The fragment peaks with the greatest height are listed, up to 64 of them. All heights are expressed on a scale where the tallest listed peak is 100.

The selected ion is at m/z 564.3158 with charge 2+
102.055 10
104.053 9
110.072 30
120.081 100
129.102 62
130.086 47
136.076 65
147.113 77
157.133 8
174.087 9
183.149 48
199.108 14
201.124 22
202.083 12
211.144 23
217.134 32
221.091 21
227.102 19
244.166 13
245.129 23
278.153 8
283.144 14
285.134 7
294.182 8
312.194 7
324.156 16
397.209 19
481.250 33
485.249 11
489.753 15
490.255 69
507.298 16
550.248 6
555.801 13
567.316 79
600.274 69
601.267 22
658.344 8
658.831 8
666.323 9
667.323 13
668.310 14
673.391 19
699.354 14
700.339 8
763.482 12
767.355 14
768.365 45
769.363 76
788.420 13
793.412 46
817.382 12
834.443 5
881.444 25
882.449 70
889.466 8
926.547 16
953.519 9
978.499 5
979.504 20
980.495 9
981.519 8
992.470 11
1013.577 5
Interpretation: NSYIRLSFK
ID confidence: near certain, 99%
Mods: none
Protein match: Vacuolar protein-sorting-associated protein 36 (Vps36, Q91XD6)
Species: Mus musculus
Stretches of unproven order: I4-S7
Fragment assignments: 147.11 [y1] | 294.18 [y2] | 763.48 [y6] | 926.55 [y7] | 1013.58 [y8] | 507.30 [y8^2] | 202.08 [b2] | 834.44 [b7] | 981.52 [b8] | 129.10 [y1-H2O] | 130.09 [y1-NH3] | 174.09 [a2] | 953.52 [a8] | 555.80 [parent-NH3^2] | 120.08 [imm(F)] | 136.08 [imm(Y)]

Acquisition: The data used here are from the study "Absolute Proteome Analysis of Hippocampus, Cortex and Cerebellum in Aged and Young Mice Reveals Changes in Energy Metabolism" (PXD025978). This sample is of Mus musculus origin. Sample details: strain: C57BL/10J; extract: SDS lysate, MED FASP LysC and trypsin digest. Protease used: trypsin. MS/MS on Q Exactive HF, fragmentation by HCD.